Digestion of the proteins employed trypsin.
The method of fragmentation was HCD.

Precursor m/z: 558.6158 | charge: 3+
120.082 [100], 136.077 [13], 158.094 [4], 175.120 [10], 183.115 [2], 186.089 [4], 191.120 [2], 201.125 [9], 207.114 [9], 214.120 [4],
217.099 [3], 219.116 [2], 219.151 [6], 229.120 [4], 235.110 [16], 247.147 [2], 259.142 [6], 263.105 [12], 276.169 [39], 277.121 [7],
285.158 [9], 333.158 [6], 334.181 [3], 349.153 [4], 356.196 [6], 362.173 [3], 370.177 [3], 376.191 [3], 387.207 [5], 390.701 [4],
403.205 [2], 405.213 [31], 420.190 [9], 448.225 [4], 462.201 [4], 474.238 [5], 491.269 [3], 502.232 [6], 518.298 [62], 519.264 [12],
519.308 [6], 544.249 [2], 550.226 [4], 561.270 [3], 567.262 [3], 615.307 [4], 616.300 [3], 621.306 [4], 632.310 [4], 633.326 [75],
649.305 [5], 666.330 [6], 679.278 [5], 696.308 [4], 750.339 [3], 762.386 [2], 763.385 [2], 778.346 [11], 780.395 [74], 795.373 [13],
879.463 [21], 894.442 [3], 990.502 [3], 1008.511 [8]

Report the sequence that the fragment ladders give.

Precursor: m/z 558.6158; charge: 3+; neutral mass: 1672.826 Da.

The y series is read from the C-terminus and starts from water plus a proton (19.018):
y1 175.120: +156.102 = R
y2 276.169: +101.049 = T
y3 405.213: +129.044 = E
y4 518.298: +113.085 = L/I
y5 633.326: +115.028 = D
y6 780.395: +147.069 = F
y7 879.463: +99.068 = V
y8 1008.511: +129.048 = E
The whole peptide (MH+) lies 665.32 above the last y ion, matching a gap (residues unknown)

b-ion series, N-terminus onward, starting at 1.007 (a proton):
b2 235.110: +234.103 = a gap consistent with A + Y, or F + S, or H + P
b3 334.181: +99.071 = V
b4 448.225: +114.044 = N
b5 519.264: +71.039 = A
b6 666.330: +147.066 = F
b7 795.373: +129.043 = E
b8 894.442: +99.069 = V

Together the steps give (234.103 Da)VNAFEVFDLETR, with each open stretch written as its mass. Each L may be isoleucine.

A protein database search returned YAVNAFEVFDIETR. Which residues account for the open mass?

YA accounts for the 234.103 gap (calc. 234.100).
The whole peptide comes to 1672.810 Da, against 1672.826 measured.

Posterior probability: 99%
Ion assignments: 120.082 -> F immonium; 136.077 -> Y immonium; 158.094 -> y1-NH3; 175.120 -> y1; 186.089 -> internal-NA; 191.120 -> internal-AF-CO; 201.125 -> internal-EV-CO; 207.114 -> a2; 214.120 -> internal-VN; 217.099 -> b2-H2O; 219.116 -> internal-AF; 219.151 -> internal-VF-CO; 229.120 -> internal-EV; 235.110 -> b2; 247.147 -> internal-VF; 259.142 -> y2-NH3; 263.105 -> internal-FD; 276.169 -> y2; 277.121 -> internal-FE; 285.158 -> internal-AVN; 333.158 -> internal-NAF; 334.181 -> b3; 356.196 -> internal-AVNA; 362.173 -> internal-VFD; 376.191 -> internal-FEV; 390.701 -> y6^2; 405.213 -> y3; 448.225 -> b4; 462.201 -> internal-NAFE; 491.269 -> a5; 502.232 -> b5-NH3; 518.298 -> y4; 519.264 -> b5; 616.300 -> y5-NH3; 633.326 -> y5; 649.305 -> b6-NH3; 666.330 -> b6; 762.386 -> y6-H2O; 778.346 -> b7-NH3; 780.395 -> y6; 795.373 -> b7; 879.463 -> y7; 894.442 -> b8; 990.502 -> y8-H2O; 1008.511 -> y8